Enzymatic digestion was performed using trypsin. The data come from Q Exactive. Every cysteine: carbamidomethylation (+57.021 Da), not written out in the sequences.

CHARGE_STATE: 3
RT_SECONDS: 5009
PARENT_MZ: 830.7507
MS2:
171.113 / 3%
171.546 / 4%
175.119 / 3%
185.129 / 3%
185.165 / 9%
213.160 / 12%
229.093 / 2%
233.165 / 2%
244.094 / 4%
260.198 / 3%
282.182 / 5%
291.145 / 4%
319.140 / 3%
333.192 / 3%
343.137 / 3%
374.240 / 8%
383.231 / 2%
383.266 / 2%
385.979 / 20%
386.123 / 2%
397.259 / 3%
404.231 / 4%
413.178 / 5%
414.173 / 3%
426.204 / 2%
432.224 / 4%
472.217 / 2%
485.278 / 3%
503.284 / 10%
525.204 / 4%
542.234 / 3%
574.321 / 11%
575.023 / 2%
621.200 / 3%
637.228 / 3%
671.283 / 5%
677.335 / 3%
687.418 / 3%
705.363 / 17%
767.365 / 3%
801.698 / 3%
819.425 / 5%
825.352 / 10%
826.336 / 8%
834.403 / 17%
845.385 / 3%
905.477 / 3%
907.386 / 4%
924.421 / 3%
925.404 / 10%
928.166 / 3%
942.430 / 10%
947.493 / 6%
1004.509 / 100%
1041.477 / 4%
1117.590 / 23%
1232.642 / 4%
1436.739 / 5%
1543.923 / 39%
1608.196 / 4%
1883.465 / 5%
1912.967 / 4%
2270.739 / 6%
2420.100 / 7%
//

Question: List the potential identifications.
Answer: NNNAQEATVIGGGFIGLEMAENLK
Chance of being right: 99%

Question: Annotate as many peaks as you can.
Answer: {"260.198": "y2 +LK", "374.240": "y3 +N", "503.284": "y4 +E", "574.321": "y5 +A", "705.363": "y6 +M", "834.403": "y7 +E", "947.493": "y8 +L", "1004.509": "y9 +G", "1117.590": "y10 +I", "229.093": "b2 +NN", "343.137": "b3 +N", "414.173": "b4 +A", "542.234": "b5 +Q", "671.283": "b6 +E", "942.430": "b9 +ATV", "485.278": "y4-H2O", "525.204": "b5-NH3", "825.352": "b8-H2O", "826.336": "b8-NH3", "924.421": "b9-H2O", "925.404": "b9-NH3", "171.113": "int IG", "185.165": "int VI-CO", "213.160": "int VI", "244.094": "int EN", "319.140": "int GGGF"}

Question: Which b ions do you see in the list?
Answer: b2, b3, b4, b5, b6 and b9.